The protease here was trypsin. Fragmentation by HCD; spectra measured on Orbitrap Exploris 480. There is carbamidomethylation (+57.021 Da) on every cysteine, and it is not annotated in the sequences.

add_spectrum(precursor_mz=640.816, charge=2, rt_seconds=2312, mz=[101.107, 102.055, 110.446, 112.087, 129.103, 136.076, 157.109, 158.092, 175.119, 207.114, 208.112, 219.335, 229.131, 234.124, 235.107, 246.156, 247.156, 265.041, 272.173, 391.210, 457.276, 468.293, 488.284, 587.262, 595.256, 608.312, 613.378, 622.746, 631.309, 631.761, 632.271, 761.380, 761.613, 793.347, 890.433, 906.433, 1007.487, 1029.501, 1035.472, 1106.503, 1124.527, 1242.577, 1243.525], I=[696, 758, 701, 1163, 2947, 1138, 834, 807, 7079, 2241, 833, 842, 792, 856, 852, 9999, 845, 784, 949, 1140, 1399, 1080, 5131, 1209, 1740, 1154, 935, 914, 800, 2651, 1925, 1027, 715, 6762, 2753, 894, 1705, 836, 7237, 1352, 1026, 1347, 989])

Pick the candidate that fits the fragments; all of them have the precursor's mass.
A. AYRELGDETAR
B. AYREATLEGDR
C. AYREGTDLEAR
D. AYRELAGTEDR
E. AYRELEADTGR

Candidate C: AYREGTDLEAR.

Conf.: near certain
Assignments: 102.055 immonium E; 112.087 immonium R-NH3; 136.076 immonium Y; 157.109 y1-H2O; 158.092 y1-NH3; 175.119 y1; 207.114 a2; 229.131 y2-NH3; 235.107 b2; 246.156 y2; 391.210 b3; 488.284 y4; 761.380 y7; 793.347 b7; 890.433 y8; 906.433 b8; 1029.501 y9-NH3; 1035.472 b9; 1106.503 b10